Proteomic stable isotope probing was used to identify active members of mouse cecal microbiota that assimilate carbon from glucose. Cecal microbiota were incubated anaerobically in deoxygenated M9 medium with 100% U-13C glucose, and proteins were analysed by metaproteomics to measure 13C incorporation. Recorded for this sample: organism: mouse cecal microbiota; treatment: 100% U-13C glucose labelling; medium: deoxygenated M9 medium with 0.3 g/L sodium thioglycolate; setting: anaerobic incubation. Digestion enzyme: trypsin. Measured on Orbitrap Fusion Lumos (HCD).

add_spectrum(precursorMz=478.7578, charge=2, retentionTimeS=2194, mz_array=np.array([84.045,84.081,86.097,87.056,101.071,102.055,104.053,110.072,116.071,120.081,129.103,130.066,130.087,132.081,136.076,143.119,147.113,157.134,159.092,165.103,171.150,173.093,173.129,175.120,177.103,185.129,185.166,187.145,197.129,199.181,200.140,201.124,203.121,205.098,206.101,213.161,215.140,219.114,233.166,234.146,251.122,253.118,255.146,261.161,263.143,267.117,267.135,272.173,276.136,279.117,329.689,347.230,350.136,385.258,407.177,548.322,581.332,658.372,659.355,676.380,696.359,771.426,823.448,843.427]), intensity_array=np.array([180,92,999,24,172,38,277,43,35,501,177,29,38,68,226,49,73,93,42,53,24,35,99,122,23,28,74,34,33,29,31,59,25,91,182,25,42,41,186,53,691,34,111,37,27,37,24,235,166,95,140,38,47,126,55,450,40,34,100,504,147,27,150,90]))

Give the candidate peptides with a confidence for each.
IFDAYLSK
Conf.: secure, 99%
Competing matches: none

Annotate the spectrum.
147.11,y1
234.15,y2
347.23,y3
581.33,y5
696.36,y6
843.43,y7
261.16,b2
129.10,y1-H2O
130.09,y1-NH3
233.17,a2
350.14,int. DAY
84.08,imm K-NH3
86.10,imm L/I
120.08,imm F
136.08,imm Y
Likely co-fragmented peptide: MFQYLPR [z=2] - y1 175.12, y2 272.17, b2 279.12, y3 385.26, b3 407.18, y4 548.32, y5 676.38, y6 823.45